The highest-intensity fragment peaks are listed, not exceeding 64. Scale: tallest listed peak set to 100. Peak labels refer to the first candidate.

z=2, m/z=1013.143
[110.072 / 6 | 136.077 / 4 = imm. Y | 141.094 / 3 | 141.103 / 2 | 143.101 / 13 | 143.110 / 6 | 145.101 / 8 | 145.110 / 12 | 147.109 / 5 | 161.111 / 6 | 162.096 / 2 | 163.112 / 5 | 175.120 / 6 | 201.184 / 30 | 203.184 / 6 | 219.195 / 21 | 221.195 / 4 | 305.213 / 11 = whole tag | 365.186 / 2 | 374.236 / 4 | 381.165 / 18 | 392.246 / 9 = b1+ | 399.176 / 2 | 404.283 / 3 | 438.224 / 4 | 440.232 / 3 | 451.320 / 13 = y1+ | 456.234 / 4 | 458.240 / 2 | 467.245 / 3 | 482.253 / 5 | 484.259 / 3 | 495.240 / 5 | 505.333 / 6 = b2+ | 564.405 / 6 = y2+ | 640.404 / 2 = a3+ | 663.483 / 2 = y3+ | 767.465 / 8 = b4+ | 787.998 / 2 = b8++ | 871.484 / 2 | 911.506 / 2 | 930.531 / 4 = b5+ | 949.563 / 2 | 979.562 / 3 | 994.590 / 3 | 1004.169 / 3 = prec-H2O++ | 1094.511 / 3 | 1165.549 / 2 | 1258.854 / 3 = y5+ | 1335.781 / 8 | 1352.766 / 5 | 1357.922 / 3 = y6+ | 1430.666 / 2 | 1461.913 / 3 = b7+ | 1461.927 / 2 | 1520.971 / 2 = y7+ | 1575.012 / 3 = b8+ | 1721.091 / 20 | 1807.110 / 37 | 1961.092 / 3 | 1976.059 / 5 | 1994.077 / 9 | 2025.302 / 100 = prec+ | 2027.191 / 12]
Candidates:
* [iTRAQ8plex]-SIYVYK[iTRAQ8plex]VLK[iTRAQ8plex] [0.90]
Mods: an iTRAQ 8-plex tag on the N-terminus, an iTRAQ 8-plex tag on K6 and an iTRAQ 8-plex tag on K9 | Elemental formula: C76[13C]21H161N20[15N]3O22 | Calculated monoisotopic mass: 2024.2802 Da | Measured neutral mass: 2024.271 Da | Termini: one end was not made by the enzyme | Order taken from the database: none

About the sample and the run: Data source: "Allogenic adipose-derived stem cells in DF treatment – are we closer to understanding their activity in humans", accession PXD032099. The sample material stems from Homo sapiens. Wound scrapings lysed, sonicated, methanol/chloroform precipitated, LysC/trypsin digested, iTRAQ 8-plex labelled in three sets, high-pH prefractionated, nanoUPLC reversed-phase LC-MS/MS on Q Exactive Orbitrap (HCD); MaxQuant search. Recorded for this sample: material: wound scraping; clinical group: neuropathic diabetic foot ulcer. Digest: trypsin. The data come from Q Exactive. Fragment peaks have been charge-reduced to 1+ wherever their charge could be determined.